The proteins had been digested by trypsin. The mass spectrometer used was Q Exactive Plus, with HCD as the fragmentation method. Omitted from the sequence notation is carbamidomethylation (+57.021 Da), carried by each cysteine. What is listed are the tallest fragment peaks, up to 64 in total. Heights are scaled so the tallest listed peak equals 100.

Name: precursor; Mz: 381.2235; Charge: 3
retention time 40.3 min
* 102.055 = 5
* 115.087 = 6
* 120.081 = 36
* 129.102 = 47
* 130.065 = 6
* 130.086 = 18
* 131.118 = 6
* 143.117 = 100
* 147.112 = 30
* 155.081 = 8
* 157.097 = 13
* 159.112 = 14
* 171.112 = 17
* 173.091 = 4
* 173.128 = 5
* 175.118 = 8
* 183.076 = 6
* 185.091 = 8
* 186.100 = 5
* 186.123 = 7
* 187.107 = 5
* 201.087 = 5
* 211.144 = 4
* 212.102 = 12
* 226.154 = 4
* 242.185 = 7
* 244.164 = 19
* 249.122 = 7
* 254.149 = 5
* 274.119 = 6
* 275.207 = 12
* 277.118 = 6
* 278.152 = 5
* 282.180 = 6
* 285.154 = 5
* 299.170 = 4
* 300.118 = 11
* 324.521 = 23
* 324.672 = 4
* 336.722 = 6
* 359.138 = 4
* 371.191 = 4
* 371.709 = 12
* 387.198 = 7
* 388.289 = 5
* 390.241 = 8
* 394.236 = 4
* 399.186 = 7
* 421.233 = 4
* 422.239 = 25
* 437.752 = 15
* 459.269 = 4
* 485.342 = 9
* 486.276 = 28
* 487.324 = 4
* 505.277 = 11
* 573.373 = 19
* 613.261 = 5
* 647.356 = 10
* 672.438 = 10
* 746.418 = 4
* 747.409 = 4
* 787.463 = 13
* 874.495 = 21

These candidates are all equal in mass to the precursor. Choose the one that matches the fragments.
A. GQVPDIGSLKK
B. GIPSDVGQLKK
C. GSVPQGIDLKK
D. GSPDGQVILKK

B, that is, GIPSDVGQLKK.

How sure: almost certain
Annotation: y1 at 147.112, y2 at 275.207, y3 at 388.289, y5 at 573.373, y6 at 672.438, y6 2+ at 336.722, y7 at 787.463, y7 2+ at 394.236, y8 at 874.495, y8 2+ at 437.752, y9 2+ at 486.276, y9 3+ at 324.521, b2 at 171.112, y1-H2O at 129.102, y1-NH3 at 130.086, a2 at 143.117, int VG at 157.097, int PS at 185.091, int IP at 211.144, int LK at 242.185, int VGQ at 285.154, int GQL at 299.170, int PSD at 300.118, int PSDV at 399.186